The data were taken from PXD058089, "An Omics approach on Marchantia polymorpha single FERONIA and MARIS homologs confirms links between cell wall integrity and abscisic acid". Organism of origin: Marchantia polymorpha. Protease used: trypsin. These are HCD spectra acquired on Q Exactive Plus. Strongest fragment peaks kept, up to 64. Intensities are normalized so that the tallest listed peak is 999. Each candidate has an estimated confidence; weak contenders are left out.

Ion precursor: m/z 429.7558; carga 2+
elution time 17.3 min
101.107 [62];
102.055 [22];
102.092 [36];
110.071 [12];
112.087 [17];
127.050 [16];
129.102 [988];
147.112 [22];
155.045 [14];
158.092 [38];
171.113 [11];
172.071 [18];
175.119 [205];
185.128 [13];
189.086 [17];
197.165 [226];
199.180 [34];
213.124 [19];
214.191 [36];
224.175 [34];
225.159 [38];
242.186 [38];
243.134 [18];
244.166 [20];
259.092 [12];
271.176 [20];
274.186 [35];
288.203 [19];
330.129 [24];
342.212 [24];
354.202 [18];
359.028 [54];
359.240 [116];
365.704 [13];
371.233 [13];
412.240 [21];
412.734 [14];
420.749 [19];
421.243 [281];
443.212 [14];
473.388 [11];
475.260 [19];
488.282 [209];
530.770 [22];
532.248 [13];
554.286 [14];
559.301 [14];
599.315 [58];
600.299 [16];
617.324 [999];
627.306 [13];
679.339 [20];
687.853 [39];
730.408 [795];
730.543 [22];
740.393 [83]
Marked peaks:
101.107: a1
102.055: imm. E
112.087: imm. R-NH3
158.092: y1-NH3
175.119: y1
185.128: internal-AI
214.191: a2
224.175: b2-H2O
225.159: b2-NH3
242.186: b2
243.134: internal-IE
259.092: internal-EE
271.176: y2-NH3
288.203: y2
330.129: internal-EEA
342.212: y3-NH3
354.202: b3-NH3
359.240: y3
365.704: y6(2+)
420.749: prec-H2O(2+)
421.243: prec-NH3(2+)
443.212: internal-IEEA
488.282: y4
554.286: b5-NH3
599.315: y5-H2O
600.299: y5-NH3
617.324: y5
730.408: y6
Candidate peptides:
1) KIEEAIR [95%]
Mods: none; Theoretical neutral mass: 857.4971 Da; Explained intensity: 63%; Precursor neutral mass: 857.497 Da